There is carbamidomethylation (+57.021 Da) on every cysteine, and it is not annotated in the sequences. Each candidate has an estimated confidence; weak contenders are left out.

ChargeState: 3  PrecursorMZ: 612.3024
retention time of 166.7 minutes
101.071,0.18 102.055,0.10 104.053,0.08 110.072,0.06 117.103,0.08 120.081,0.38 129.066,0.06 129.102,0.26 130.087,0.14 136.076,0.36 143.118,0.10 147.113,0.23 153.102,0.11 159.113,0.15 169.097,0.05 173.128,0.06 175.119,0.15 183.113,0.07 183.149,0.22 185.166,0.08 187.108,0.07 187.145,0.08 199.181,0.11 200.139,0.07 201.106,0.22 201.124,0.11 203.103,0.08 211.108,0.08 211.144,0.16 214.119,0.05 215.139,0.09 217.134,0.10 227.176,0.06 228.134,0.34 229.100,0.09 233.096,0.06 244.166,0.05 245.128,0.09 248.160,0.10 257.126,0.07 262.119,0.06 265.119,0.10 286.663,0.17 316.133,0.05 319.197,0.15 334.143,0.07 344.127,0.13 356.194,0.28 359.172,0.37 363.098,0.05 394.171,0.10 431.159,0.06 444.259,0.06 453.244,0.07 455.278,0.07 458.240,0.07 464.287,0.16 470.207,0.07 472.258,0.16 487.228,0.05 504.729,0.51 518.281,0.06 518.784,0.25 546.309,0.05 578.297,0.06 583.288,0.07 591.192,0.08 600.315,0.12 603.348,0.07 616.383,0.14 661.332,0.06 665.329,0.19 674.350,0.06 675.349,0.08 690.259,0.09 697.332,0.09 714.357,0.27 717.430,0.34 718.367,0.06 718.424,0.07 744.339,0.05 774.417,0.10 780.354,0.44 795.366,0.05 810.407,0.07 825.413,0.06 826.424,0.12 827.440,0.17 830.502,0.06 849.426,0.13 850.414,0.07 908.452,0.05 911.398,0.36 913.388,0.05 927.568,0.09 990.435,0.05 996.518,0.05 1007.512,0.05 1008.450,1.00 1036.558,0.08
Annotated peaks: y1 +K (147.113), y2 +T (248.160), y3 +A (319.197), y5 +CV (578.297), y6 +S (665.329), y7 +D (780.354), y8 +M (911.398), y9 +P (1008.450), y9(2+) (504.729), b2 +VQ (228.134), b3 +Q (356.194), b4 +P (453.244), b5 +F (600.315), b6 +N (714.357), b7 +L (827.440), y1-18 (129.102), y1-17 (130.087), y4-17(2+) (201.124), y9-18 (990.435), y14-18(2+) (795.366), b2-17 (211.108), b5-17 (583.288), b6-17 (697.332), b7-17 (810.407), a2 (200.139), internal LP-28 (183.149), internal PM-28 (201.106), internal LP (211.144), internal PF-28 (217.134), internal PM (229.100), internal PF (245.128), internal QQ (257.126), internal FN (262.119), internal PMD (344.127), internal PFN (359.172), internal DSC (363.098), internal PMDS (431.159), internal PFNL (472.258), internal QPFN (487.228), internal PMDSC (591.192), internal PMDSCV (690.259), imm(Q) (101.071), imm(M) (104.053), imm(F) (120.081)
Candidate: VQQPFNLPMDSCVATK [99%]
PTMs: only the fixed ones; Chemical formula: C79H127N21O25S2; Calculated mass: 1833.8753 Da; Source protein: Paired box protein Pax-8 (PAX8, Q06710); Observed mass: 1833.885 Da

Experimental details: Derived from Homo sapiens. Sample conditions: material: cell line; strain: OVISE. The proteins underwent trypsin digestion. MS2 fragmentation method: HCD.